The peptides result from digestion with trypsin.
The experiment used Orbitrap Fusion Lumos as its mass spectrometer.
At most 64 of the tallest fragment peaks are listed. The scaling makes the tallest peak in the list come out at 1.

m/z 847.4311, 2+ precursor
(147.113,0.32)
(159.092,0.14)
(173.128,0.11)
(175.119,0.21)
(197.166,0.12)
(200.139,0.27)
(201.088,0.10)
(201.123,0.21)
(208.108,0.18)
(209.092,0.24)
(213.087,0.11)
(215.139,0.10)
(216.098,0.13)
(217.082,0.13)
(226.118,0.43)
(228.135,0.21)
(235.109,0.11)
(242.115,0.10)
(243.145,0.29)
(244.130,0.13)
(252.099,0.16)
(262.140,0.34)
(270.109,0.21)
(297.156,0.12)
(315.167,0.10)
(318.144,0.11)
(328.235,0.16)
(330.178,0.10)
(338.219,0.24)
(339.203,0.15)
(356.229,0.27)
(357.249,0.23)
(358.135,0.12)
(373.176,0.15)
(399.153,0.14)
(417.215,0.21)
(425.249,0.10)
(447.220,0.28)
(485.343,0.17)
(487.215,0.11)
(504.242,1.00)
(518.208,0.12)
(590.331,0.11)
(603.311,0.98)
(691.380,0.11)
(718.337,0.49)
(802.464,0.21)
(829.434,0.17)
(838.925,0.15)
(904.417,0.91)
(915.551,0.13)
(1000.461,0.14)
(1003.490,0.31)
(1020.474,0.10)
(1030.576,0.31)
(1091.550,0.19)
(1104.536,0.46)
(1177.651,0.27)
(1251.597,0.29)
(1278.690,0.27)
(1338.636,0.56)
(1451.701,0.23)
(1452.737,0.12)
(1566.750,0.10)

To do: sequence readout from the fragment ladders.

Converting the precursor at m/z 847.4311 (2+) to neutral mass gives 1692.848 Da.

From the C-terminus, the y series, with water plus one proton (19.018) as its origin:
y1 147.113: +128.095 = K
y2 262.140: +115.027 = D
y4 447.220: +185.080 = a gap that could be A + N, or G + Q
y5 504.242: +57.022 = G
y6 603.311: +99.069 = V
y7 718.337: +115.026 = D
y8 904.417: +186.080 = W
y9 1003.490: +99.073 = V
y10 1104.536: +101.046 = T
y11 1251.597: +147.061 = F
y12 1338.636: +87.039 = S
Last y ion to whole peptide (MH+): 355.22 = a gap (residues unknown)

b series, read from the N-terminus, beginning at a proton (1.007):
b2 243.145: +242.138 = a gap that could be E + L/I, or K + N
b3 356.229: +113.084 = L/I
b5 590.331: +234.102 = a gap that could be A + Y, or F + S, or H + P
b6 691.380: +101.049 = T
b(n) 1091.550: +400.170 = a gap (residues unknown)

Sequence with mass gaps: <gap 242.138>LSFTVWDVG<gap 185.080>DK. Leu and Ile weigh the same, so both are written L.

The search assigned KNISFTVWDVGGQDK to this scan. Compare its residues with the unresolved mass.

KN accounts for the 242.138 gap (calc. 242.138).
GQ accounts for the 185.080 gap (calc. 185.080).
Calculated mass 1692.847 Da; observed 1692.848 Da.

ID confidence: 98%
Assignments:
- y1, 147.113
- y2, 262.140
- y4, 447.220
- y5, 504.242
- y6, 603.311
- y7, 718.337
- y8, 904.417
- y9, 1003.490
- y10, 1104.536
- y11, 1251.597
- y12, 1338.636
- b2, 243.145
- b3, 356.229
- b5, 590.331
- b6, 691.380
- b9, 1091.550
- y2-H2O, 244.130
- y3-NH3, 373.176
- y5-NH3, 487.215
- b2-NH3, 226.118
- b3-H2O, 338.219
- b3-NH3, 339.203
- b4-H2O, 425.249
- a3, 328.235
- prec-NH3++, 838.925
- internal-IS-CO, 173.128
- internal-NI-CO, 200.139
- internal-IS, 201.123
- internal-NI, 228.135
- internal-SF, 235.109
- internal-NIS-H2O, 297.156
- internal-NIS, 315.167
- internal-GGQD, 358.135
- immonium W, 159.092